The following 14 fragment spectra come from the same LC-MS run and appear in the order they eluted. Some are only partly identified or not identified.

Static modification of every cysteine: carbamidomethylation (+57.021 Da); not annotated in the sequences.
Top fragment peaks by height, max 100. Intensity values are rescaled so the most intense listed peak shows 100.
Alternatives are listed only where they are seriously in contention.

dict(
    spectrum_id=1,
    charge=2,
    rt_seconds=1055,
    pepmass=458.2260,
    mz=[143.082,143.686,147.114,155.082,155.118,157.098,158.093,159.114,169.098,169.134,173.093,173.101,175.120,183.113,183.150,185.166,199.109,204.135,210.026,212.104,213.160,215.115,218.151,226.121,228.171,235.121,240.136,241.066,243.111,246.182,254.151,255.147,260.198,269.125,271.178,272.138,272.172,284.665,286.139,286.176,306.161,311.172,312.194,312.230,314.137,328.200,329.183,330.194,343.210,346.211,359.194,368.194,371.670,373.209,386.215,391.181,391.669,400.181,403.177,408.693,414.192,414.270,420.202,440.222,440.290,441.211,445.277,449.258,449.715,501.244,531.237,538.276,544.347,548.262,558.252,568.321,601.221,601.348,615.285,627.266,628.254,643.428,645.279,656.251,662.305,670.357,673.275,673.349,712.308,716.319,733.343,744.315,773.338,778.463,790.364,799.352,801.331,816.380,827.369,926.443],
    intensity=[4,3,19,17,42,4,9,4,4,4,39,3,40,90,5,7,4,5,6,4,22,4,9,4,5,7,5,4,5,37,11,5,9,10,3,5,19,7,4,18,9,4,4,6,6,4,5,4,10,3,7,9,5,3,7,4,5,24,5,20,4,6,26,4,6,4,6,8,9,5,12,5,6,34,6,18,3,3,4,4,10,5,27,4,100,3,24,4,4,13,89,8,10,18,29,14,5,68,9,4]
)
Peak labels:
662.31: y(5)
183.11: b(2)
733.34: y(6)
155.12: a(2)
175.12: y(1)
548.26: y(4)
790.36: y(7)
645.28: y(5)-NH3
420.20: y(3)
716.32: y(6)-NH3
531.24: y(4)-NH3
254.15: b(3)
773.34: y(7)-NH3
449.72: prec-NH3++
158.09: y(1)-NH3
306.16: y(2)
368.19: b(4)
403.18: y(3)-NH3
243.11: internal-NQ
215.12: internal-NQ-CO
Call: [Delta:H(2)C(2)]-VGANQNMR
Confidence in the match: leaning, 75%

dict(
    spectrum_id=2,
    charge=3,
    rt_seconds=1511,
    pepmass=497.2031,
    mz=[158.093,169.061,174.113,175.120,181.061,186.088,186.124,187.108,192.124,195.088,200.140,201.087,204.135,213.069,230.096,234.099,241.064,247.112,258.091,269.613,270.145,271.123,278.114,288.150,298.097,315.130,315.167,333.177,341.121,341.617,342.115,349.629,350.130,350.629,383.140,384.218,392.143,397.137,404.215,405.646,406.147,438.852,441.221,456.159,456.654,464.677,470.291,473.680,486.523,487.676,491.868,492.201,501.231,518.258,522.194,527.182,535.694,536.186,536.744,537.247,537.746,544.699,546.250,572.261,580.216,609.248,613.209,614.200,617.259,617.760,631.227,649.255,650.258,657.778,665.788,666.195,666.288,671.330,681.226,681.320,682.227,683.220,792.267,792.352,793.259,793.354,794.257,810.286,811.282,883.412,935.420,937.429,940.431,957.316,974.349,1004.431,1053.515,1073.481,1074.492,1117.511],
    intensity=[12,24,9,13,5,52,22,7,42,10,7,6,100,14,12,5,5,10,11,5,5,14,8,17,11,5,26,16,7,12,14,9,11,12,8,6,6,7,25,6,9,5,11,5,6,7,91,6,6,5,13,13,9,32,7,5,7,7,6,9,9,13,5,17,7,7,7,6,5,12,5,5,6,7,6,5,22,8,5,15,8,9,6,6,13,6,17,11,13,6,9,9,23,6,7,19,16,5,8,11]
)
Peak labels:
204.14: y(2)
518.26: y(5)
315.17: y(3)-H2O
404.22: y(4)
186.12: y(2)-H2O
333.18: y(3)
681.32: y(6)
230.10: a(2)
258.09: b(2)
935.42: y(9)
501.23: y(5)-NH3
187.11: y(2)-NH3
793.35: y(7)-NH3 isotope
792.35: y(7)-NH3
536.74: y(10)++
315.13: internal-NAE
649.26: internal-PCHGS[Dehydrated]Q
681.23: b(6)
Call: CPCHGS[Dehydrated]QYNAEGK
Confidence in the match: fairly confident, 85%

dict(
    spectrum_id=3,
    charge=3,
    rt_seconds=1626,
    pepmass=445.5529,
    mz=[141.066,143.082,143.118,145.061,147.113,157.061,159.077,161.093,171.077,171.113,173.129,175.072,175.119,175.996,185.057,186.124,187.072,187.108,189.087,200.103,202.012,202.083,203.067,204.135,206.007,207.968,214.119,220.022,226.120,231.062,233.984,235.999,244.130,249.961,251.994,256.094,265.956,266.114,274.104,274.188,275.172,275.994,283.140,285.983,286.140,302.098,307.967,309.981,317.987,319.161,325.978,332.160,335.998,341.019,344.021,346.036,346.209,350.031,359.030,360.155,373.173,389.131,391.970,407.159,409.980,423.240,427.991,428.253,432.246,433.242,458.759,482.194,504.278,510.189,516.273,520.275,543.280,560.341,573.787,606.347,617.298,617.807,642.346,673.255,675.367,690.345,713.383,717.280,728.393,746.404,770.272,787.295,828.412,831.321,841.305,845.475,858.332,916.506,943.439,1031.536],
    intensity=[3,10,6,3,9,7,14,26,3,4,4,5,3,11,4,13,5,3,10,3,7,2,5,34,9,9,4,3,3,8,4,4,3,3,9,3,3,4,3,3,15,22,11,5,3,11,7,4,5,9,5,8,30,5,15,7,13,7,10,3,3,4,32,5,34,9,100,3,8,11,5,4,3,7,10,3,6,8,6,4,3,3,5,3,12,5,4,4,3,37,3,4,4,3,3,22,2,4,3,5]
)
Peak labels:
746.40: y(7)
204.14: y(2)
161.09: a(2)
845.48: y(8)
186.12: y(2)-H2O
675.37: y(6)
302.10: internal-DN[Deamidated]A
516.27: y(10)++
189.09: b(2)
147.11: y(1)
319.16: y(3)
423.24: y(8)++
432.25: y(4)
560.34: y(5)
573.79: y(11)++
1031.54: y(10)
458.76: y(9)++
916.51: y(9)
389.13: internal-SDN[Deamidated]A
286.14: internal-N[Deamidated]AV
171.08: b(2)-H2O
728.39: y(7)-H2O
617.30: y(12)++
428.25: internal-ADKI
187.11: y(2)-NH3
Call: TSDN[Deamidated]AVADKIDGK
Confidence in the match: confident, 99%

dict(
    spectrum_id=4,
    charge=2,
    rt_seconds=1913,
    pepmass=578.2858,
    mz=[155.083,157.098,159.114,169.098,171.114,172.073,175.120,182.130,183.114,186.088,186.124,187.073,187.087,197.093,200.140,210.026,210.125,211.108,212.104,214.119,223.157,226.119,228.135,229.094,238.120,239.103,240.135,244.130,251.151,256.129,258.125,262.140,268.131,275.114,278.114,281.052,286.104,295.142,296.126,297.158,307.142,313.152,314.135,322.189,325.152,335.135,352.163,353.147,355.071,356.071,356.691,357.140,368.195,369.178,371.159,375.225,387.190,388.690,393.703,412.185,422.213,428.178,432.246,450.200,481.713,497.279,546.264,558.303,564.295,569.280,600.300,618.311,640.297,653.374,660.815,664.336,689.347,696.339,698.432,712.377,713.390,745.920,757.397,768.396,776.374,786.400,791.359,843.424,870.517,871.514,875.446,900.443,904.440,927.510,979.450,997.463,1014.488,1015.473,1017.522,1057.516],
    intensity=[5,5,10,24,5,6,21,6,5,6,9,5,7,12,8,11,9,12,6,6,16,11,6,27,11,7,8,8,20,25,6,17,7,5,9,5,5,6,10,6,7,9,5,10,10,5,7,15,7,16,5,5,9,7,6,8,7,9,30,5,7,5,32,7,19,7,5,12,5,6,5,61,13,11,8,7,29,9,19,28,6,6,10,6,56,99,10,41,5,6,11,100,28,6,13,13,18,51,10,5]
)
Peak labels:
900.44: y(10)
786.40: y(8)
618.31: y(6)
843.42: y(9)
432.25: y(4)
393.70: y(8)++
689.35: y(7)
229.09: internal-NGG
256.13: b(2)
169.10: internal-PA
1014.49: y(11)
262.14: y(2)
353.15: b(4)-NH3
997.46: y(11)-NH3
238.12: b(2)-H2O
226.12: internal-GPA
296.13: b(3)-NH3
313.15: b(3)
375.23: y(3)
244.13: y(2)-H2O
450.20: b(5)-NH3
422.21: y(9)++
352.16: b(4)-H2O
239.10: b(2)-NH3
172.07: internal-NG
228.14: a(2)
212.10: internal-GGP
295.14: b(3)-H2O
768.40: y(8)-H2O
569.28: prec-H2O++
412.19: internal-PAGEG
155.08: internal-GP
171.11: internal-GL
600.30: y(6)-H2O
187.07: internal-GE
Call: [Acetyl]-VNGGPAGEGLDK
Confidence in the match: leaning, 65%

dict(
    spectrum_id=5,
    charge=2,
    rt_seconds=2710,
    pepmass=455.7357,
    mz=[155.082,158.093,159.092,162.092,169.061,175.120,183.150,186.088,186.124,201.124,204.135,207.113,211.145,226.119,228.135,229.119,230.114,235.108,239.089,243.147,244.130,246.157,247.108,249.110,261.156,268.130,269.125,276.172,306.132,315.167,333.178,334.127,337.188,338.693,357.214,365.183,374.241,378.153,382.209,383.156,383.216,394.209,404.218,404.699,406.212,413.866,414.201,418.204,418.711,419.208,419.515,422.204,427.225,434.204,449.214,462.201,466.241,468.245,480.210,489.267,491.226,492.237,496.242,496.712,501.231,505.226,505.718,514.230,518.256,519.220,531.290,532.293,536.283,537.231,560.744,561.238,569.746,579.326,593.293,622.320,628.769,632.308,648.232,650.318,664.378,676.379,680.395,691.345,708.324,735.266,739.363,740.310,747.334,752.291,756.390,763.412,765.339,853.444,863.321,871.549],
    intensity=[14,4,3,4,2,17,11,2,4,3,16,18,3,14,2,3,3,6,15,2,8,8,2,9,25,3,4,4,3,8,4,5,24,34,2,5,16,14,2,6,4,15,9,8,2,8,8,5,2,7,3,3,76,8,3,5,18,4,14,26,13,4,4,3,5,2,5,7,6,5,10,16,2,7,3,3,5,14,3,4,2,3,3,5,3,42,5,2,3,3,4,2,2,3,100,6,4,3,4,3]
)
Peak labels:
756.39: y(7)
427.23: y(8)++
489.27: y(4)
261.16: y(2)
374.24: y(3)
394.21: a(5)
155.08: b(2)
480.21: internal-PN[Ammonia-loss]GLD
244.13: y(2)-NH3
537.23: b(6)
383.16: internal-N[Ammonia-loss]GLD
365.18: internal-PN[Ammonia-loss]GL
650.32: b(7)
519.22: b(6)-H2O
739.36: y(7)-NH3
622.32: a(7)
422.20: b(5)
853.44: y(8)
593.29: internal-PN[Ammonia-loss]GLDL
268.13: internal-N[Ammonia-loss]GL
632.31: b(7)-H2O
747.33: b(8)-NH3
357.21: y(3)-NH3
418.71: y(8)-NH3++
243.15: y(2)-H2O
Call: GPN[Ammonia-loss]GLDLNK
Confidence in the match: tentative, 55%

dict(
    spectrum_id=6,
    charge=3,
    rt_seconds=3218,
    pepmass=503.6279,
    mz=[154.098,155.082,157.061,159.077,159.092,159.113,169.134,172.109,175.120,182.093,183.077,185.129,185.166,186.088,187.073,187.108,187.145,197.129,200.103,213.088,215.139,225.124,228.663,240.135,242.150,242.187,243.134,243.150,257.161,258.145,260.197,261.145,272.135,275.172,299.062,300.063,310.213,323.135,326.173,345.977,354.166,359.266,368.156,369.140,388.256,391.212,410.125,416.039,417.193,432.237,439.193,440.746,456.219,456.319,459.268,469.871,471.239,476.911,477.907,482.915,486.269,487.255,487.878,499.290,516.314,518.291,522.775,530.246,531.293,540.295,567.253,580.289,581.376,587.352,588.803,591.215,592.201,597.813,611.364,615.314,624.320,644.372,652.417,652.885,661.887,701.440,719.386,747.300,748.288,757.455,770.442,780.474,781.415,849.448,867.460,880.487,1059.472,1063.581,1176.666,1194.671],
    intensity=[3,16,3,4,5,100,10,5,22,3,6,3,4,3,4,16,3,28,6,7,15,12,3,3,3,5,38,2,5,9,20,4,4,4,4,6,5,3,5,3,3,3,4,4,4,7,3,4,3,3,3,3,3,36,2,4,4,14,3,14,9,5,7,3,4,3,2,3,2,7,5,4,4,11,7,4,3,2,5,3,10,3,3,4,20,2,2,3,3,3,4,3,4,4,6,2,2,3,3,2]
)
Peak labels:
159.11: a(2)
456.32: y(4)
260.20: y(2)
661.89: y(12)++
187.11: b(2)
611.36: y(11)++
242.19: y(2)-H2O
326.17: internal-PDL
310.21: internal-PVL
652.89: y(12)-H2O++
228.66: y(4)++
359.27: y(3)
Call: SVTKKPDLSD[Dehydrated]PVLK
Confidence in the match: doubtful, 10%
Also possible: SVTKKPD[Dehydrated]LSDPVLK [doubtful, 10%]; SVTKKPDLS[Dehydrated]DPVLK [doubtful, 10%]
The peaks do not settle the modification site.

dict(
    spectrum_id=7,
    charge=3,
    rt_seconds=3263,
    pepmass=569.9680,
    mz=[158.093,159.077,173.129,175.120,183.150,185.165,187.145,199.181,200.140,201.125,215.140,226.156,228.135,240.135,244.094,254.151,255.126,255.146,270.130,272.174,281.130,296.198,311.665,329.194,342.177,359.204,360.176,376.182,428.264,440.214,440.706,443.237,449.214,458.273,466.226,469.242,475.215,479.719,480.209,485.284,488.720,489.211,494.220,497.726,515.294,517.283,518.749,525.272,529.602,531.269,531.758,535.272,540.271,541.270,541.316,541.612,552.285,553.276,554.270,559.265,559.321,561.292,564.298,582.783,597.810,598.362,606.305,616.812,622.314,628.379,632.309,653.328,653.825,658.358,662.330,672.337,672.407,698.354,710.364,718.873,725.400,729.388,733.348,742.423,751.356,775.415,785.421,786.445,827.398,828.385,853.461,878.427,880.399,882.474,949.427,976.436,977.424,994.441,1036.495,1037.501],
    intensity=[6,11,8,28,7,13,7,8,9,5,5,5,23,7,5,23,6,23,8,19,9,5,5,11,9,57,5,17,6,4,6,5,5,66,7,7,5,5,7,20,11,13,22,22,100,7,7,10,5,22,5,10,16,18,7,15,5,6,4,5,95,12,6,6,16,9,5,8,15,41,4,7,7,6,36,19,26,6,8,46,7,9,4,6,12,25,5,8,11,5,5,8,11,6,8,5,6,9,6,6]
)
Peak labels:
559.32: y(5)
458.27: y(4)
359.20: y(3)
718.87: b(13)++
662.33: y(11)++
175.12: y(1)
672.41: y(6)
775.42: y(13)++
255.15: y(2)-NH3
254.15: b(3)-H2O
228.14: internal-NI
272.17: y(2)
597.81: y(10)++
159.08: b(2)
342.18: y(3)-NH3
200.14: internal-NI-CO
786.45: y(7)
173.13: internal-TV-CO
616.81: b(11)-H2O++
653.83: y(11)-NH3++
517.28: y(13)+++
518.75: b(9)++
469.24: y(8)++
480.21: internal-E[Cation:Na]NIT
541.32: y(5)-H2O
653.33: y(11)-H2O++
187.15: internal-TL-CO
1037.50: b(9) isotope
158.09: y(1)-NH3
1036.50: b(9)
564.30: prec-NH3+++
215.14: internal-TL
201.13: internal-TV
Call: GTLLEKEENITVSPR, carrying a sodium ion in place of a proton (+21.982 Da) at an undetermined site
Confidence in the match: fairly confident, 90%

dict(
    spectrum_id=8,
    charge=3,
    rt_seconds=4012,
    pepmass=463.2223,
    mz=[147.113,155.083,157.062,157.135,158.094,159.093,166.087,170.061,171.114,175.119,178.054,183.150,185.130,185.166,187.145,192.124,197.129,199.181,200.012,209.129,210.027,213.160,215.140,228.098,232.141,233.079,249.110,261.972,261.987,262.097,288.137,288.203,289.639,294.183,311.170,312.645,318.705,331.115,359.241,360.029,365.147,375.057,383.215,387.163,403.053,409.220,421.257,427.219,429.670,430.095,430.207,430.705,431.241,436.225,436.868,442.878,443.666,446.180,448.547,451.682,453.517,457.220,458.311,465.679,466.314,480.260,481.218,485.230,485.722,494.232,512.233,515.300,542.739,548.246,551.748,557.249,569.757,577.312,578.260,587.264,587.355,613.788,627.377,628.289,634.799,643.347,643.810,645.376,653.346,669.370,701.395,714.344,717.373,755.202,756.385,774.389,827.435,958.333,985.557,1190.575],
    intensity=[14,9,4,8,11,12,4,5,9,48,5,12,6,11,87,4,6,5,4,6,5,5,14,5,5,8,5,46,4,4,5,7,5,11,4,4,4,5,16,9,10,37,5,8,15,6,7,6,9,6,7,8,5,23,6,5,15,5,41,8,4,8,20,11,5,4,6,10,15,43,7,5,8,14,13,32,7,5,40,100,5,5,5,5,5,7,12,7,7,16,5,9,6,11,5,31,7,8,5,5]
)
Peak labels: none
Call: no confident match

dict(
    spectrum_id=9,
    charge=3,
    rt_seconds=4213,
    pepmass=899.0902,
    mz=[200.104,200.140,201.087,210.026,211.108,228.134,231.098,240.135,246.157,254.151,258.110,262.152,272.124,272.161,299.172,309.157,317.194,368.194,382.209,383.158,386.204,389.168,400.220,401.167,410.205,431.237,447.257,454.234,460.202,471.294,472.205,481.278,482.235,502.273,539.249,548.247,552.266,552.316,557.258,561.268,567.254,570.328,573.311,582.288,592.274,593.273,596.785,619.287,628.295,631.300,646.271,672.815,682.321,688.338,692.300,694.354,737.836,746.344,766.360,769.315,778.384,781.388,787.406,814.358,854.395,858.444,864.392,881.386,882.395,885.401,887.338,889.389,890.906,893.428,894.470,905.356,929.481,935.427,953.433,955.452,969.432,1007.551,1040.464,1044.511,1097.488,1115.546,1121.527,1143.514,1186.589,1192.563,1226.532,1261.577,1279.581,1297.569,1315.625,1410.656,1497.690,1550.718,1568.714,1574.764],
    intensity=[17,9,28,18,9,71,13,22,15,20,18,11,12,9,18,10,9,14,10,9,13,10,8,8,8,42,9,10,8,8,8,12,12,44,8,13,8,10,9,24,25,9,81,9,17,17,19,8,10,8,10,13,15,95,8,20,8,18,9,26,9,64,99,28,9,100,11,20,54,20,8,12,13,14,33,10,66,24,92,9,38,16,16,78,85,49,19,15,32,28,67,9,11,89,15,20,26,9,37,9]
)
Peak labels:
858.44: y(9)
787.41: y(8)
688.34: y(7)
953.43: b(11)
573.31: y(6)
1044.51: y(11)
929.48: y(10)
882.40: b(10)
1115.55: y(12)
502.27: y(5)
431.24: y(4)
1186.59: y(13)
201.09: b(2)
1192.56: b(14)
561.27: b(13)++
935.43: b(11)-H2O
240.14: internal-APA
1121.53: b(13)
596.79: b(14)++
746.34: b(17)-H2O++
258.11: internal-AAD
246.16: y(2)
1315.63: y(14)
231.10: internal-TE
272.12: b(3)
864.39: b(10)-H2O
389.17: internal-ASTE
557.26: internal-PAASTE
200.14: internal-AK
383.16: b(4)-H2O
317.19: y(3)
582.29: b(6)-H2O
1261.58: b(15)-H2O
552.27: b(13)-H2O++
631.30: b(15)-H2O++
400.22: internal-AEAK
401.17: b(4)
472.21: b(5)
Call: EAAEAKAGGD[Dehydrated]APAASTEAADAAVDAANAAR
Confidence in the match: leaning, 80%

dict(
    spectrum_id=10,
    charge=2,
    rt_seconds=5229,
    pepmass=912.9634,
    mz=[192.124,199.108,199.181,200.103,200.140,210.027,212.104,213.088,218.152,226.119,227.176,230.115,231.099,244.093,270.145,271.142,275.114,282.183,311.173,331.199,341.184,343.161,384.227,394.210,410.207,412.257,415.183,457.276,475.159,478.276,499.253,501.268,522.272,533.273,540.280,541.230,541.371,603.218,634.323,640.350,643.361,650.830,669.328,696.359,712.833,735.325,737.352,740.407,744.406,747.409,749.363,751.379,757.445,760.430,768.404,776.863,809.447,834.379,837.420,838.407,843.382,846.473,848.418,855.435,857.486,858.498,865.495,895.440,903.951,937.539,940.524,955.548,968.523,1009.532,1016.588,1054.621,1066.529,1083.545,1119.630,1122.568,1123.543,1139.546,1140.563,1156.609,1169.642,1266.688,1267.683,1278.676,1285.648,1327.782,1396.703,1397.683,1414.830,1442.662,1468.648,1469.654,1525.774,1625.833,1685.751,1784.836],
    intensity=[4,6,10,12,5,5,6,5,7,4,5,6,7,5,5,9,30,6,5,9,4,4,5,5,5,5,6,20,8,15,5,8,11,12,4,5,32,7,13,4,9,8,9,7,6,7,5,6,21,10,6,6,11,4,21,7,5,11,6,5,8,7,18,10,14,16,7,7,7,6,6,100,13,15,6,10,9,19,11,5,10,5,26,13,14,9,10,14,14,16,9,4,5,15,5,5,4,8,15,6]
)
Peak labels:
1009.53: y(8)
1285.65: y(10)
1156.61: y(9)
634.32: y(5)
533.27: y(4)
522.27: b(5)-H2O
747.41: y(6)
1396.70: y(11)
669.33: b(6)
903.95: prec-H2O++
846.47: y(7)
218.15: y(2)
749.36: y(12)++
200.14: b(2)
311.17: b(3)-NH3
540.28: b(5)
Call: KAQTE[Dehydrated]EFYVITWEAK
Confidence in the match: doubtful, 25%
Also possible: KAQT[Dehydrated]EEFYVITWEAK [doubtful, 15%]
The peaks do not settle the modification site.

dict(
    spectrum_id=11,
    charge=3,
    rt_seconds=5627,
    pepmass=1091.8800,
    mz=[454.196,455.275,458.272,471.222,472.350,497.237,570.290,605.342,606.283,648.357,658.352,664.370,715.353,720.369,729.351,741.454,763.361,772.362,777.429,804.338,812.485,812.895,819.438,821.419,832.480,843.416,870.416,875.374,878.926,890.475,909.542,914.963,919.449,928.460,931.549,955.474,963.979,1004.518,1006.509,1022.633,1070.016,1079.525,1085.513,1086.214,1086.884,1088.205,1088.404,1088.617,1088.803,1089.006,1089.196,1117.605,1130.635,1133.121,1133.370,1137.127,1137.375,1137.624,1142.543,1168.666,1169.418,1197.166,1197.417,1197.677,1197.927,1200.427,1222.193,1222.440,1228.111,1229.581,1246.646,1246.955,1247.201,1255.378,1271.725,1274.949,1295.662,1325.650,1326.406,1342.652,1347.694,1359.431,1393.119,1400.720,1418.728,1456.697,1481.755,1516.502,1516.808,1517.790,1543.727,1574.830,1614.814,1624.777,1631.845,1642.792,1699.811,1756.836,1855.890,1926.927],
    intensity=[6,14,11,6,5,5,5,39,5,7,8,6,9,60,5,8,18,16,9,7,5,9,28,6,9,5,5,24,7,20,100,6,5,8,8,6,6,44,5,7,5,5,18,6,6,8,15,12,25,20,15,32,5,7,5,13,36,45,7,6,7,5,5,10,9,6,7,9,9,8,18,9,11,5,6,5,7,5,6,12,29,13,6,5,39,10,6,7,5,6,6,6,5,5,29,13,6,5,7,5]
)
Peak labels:
720.37: y(6)
1004.52: y(9)
1418.73: y(13)
605.34: y(5)
1117.61: y(10)
1347.69: y(12)
1631.85: y(16)
819.44: y(7)
875.37: b(8)
890.48: y(8)
1246.65: y(11)
763.36: b(15)-H2O++
1085.51: b(10)
772.36: b(15)++
1642.79: b(16)
1342.65: b(13)
458.27: y(4)
1456.70: b(14)
812.90: b(16)-H2O++
1228.11: b(25)++
928.46: b(19)++
1142.54: b(11)
1855.89: b(19)
1295.66: y(26)-NH3++
804.34: b(7)
878.93: b(18)++
1543.73: b(15)
1699.81: b(17)
1086.21: prec-NH3+++
1574.83: y(15)
1517.79: y(14)
963.98: b(20)++
1756.84: b(18)
1614.81: y(16)-NH3
606.28: b(12)-H2O++
919.45: b(19)-H2O++
1400.72: y(13)-H2O
1624.78: b(16)-H2O
1070.02: b(22)-H2O++
870.42: b(18)-NH3++
1926.93: b(20)
Call: AAEYMTHAPLGSLNSVGGVATEINAVN[Deamidated]FVSPR
Confidence in the match: confident, 99%

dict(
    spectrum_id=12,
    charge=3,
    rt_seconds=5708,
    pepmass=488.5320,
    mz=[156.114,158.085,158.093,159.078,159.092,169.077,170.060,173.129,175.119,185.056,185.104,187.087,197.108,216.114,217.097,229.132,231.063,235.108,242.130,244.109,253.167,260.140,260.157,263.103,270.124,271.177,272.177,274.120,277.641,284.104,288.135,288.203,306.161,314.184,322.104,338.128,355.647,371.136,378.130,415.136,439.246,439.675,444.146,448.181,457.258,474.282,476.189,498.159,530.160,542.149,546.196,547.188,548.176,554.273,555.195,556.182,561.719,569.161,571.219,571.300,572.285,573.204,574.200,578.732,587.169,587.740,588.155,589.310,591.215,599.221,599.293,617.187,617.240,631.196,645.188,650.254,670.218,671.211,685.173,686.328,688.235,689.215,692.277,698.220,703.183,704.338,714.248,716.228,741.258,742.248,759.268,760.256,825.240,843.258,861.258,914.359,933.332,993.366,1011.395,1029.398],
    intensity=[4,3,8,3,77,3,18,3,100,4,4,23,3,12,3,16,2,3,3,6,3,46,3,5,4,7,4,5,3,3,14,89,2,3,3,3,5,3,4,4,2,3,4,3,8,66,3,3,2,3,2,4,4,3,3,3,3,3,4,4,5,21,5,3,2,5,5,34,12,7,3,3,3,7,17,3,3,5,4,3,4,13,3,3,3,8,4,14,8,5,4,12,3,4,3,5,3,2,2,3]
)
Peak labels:
175.12: y(1)
288.20: y(2)
159.09: Imm-W
474.28: y(3)
260.14: a(2)
589.31: y(4)
229.13: y(3)-NH3++
288.14: b(2)
689.22: b(5)
760.26: b(6)
704.34: y(5)
158.09: y(1)-NH3
457.26: y(3)-NH3
271.18: y(2)-NH3
263.10: internal-FD
742.25: b(6)-H2O
914.36: y(7)
671.21: b(5)-H2O
572.29: y(4)-NH3
571.30: y(4)-H2O
270.12: b(2)-H2O
686.33: y(5)-H2O
235.11: internal-FD-CO
231.06: internal-DD
Call: TWFDDADDWLR, carrying an aluminium ion in place of three protons (+23.958 Da) at an undetermined site
Confidence in the match: fairly confident, 90%

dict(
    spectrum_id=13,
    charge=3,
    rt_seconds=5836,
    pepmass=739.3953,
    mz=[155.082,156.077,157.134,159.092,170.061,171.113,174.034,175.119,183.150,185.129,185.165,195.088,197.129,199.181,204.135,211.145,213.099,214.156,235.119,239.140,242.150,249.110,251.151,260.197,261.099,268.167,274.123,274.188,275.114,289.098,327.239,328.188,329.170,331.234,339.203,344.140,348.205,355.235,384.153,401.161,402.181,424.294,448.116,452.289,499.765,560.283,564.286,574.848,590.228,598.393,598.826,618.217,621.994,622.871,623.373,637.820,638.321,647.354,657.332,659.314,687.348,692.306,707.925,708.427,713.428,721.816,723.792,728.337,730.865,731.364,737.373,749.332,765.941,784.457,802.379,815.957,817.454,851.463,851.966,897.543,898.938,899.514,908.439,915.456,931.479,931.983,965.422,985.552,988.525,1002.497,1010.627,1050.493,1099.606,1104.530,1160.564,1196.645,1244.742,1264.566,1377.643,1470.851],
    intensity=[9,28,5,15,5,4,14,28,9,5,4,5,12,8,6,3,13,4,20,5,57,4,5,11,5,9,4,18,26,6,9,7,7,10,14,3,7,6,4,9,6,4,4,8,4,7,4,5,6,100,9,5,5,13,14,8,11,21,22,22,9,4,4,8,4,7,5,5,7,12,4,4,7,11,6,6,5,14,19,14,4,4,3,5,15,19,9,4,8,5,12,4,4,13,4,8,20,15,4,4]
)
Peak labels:
598.39: y(6)
242.15: b(3)
647.35: internal-PHLIAD
1244.74: y(12)
931.98: y(18)++ isotope
851.97: y(17)++ isotope
931.48: y(18)++
851.46: y(17)++
623.37: y(12)++ isotope
339.20: internal-PGLA
897.54: y(9)
622.87: y(12)++
1010.63: y(10)
260.20: y(2)
784.46: y(8)
331.23: y(3)
327.24: a(4)
268.17: internal-GLP
452.29: internal-PGLAL
348.21: y(7)-H2O++
355.24: b(4)
707.93: y(14)++
448.12: internal-CGN[Deamidated]D
214.16: a(3)
Call: AGLLCGN[Deamidated]DGLPHLIADPGLALK
Confidence in the match: fairly confident, 90%

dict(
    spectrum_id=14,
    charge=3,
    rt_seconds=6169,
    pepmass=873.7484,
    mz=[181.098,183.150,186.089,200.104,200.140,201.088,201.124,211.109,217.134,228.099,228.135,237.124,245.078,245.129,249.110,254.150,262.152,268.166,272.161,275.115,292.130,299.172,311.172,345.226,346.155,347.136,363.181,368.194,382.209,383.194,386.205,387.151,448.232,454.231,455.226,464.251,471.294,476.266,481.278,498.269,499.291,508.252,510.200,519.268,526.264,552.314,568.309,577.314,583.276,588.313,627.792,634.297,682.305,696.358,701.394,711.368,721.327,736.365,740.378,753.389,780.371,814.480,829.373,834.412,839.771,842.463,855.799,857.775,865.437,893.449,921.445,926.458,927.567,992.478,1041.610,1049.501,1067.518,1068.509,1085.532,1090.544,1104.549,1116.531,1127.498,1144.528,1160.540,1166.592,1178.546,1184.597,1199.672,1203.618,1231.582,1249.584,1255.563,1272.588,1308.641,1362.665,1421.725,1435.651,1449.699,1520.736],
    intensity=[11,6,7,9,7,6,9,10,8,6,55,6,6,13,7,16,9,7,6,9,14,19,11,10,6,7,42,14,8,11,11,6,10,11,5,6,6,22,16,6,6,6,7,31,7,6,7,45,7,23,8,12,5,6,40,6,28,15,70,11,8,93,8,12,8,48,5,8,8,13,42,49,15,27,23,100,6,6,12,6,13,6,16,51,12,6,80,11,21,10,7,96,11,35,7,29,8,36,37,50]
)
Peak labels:
740.38: y(6)
1144.53: y(8)
926.46: y(7)
577.31: y(5)
363.18: y(3)
1435.65: y(10)
1272.59: y(9)
476.27: y(4)
1127.50: y(8)-NH3
254.15: internal-GPV
736.37: b(9)-NH3
368.19: internal-GPVN
1085.53: b(13)
1255.56: y(9)-NH3
753.39: b(9)
1184.60: b(14)
311.17: internal-PVN
627.79: y(9)-H2O++
510.20: internal-YQW[Dioxidation]
186.09: b(3)
526.26: b(7)
272.16: internal-TIG
498.27: a(7)
508.25: b(7)-H2O
1067.52: b(13)-H2O
1068.51: b(13)-NH3
346.16: y(3)-NH3
1166.59: b(14)-H2O
Call: GGASGPVNISTSGVYQW[Dioxidation]WYTIGMR
Confidence in the match: fairly confident, 90%

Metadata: Organism: Chlamydomonas reinhardtii. The proteins underwent trypsin digestion. Measured on Orbitrap Exploris 480.